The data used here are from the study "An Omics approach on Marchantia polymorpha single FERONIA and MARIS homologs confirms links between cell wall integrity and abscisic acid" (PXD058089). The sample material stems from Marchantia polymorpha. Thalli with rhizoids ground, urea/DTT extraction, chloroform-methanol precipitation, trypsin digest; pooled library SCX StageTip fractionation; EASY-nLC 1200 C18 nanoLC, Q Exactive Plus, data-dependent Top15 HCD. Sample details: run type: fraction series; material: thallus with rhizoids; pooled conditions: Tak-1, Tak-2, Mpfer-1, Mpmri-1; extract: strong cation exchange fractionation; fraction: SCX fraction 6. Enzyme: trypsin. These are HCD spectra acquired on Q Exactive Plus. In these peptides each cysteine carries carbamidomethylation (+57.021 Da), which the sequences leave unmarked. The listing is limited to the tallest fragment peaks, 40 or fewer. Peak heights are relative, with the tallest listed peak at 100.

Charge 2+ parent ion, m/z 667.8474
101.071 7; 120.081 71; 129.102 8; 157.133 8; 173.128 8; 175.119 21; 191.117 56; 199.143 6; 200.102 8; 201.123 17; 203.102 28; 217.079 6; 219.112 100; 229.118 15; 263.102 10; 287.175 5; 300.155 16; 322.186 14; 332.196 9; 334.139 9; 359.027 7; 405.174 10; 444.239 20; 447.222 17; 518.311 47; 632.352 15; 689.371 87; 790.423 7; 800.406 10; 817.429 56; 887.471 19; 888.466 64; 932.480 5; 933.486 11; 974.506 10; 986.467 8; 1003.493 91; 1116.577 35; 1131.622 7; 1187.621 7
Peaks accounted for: 175.119 = y1, 322.186 = y2, 518.311 = y4, 632.352 = y5, 689.371 = y6, 817.429 = y7, 888.466 = y8, 1003.493 = y9, 1116.577 = y10, 1187.621 = y11, 219.112 = b2, 332.196 = b3, 447.222 = b4, 800.406 = y7-NH3, 986.467 = y9-NH3, 191.117 = a2, 200.102 = internal AQ, 201.123 = internal LD-CO, 229.118 = internal LD, 300.155 = internal ALD, 101.071 = imm(Q), 120.081 = imm(F)
Putative IDs:
  FALDAQGNPVFR (prob. 99%)
Elemental formula: C61H91N17O17 | Precursor mass error: +1.8 ppm | Precursor neutral mass: 1333.680 Da | Residues the ladder does not order: P9-V10